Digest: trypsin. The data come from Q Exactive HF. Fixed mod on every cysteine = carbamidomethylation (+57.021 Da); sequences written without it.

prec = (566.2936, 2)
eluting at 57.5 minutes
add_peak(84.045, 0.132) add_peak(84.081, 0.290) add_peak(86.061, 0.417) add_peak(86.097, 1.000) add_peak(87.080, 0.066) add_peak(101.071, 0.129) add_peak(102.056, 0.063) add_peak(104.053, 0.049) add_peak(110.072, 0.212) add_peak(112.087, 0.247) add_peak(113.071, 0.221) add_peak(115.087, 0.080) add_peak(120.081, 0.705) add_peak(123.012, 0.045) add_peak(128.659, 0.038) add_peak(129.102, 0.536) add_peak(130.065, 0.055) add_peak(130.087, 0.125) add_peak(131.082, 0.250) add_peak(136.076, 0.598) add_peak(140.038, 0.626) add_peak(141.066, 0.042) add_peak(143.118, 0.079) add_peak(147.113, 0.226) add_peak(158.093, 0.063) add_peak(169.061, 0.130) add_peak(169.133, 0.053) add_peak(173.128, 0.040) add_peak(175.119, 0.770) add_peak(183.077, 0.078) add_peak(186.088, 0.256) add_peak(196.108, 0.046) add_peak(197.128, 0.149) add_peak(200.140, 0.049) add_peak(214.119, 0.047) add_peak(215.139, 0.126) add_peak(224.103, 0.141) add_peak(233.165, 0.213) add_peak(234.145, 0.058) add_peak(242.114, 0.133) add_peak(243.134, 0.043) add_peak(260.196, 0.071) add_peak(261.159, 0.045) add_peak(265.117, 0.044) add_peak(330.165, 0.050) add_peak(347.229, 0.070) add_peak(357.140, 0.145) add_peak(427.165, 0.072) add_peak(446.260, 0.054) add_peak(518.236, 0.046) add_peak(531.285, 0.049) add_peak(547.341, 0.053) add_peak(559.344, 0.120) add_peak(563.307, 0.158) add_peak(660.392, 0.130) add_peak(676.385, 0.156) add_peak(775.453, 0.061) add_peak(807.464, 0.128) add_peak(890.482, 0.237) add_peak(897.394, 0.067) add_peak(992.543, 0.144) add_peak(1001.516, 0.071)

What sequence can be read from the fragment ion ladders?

For the precursor at m/z 566.2936 in charge state 2+, the neutral mass is 1130.573 Da.

y ions: C-terminus first, starting mass water plus a proton (19.018):
y1 147.113: +128.095 = K
y2 234.145: +87.032 = S
y3 347.229: +113.084 = L/I
y5 563.307: +216.078 = a gap, perhaps D + T, or E + S
y6 676.385: +113.078 = L/I
y7 775.453: +99.068 = V
y8 890.482: +115.029 = D
What remains between the final y ion and the whole peptide (MH+)? 241.10 = unidentified residues

Reading the b ions from the N-terminus, with a proton (1.007) as the start:
b? 242.114: +241.107 = unidentified residues
b? 357.140: +115.026 = D

These singly charged ions give only part of the sequence: <gap 241.107>DVL<gap 216.078>LSK. I and L are not distinguished.

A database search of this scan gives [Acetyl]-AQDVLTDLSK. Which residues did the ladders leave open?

[Acetyl]-AQ weighs 241.106, for the gap of 241.107.
TD weighs 216.075, for the gap of 216.078.
The whole peptide comes to 1130.582 Da, against 1130.573 measured.

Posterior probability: 90%
What each peak is: immonium L/I 86.097, y1-H2O 129.102, a1 86.061, immonium K-NH3 84.081, y8 890.482, y1 147.113, y5 563.307, y6 676.385, b3 357.140, b2-H2O 224.103, b2 242.114, immonium Q-NH3 84.045, immonium Q 101.071, y1-NH3 130.087, y9-NH3 1001.516, y3 347.229, y7 775.453, y2 234.145, int LTD 330.165, a2 214.119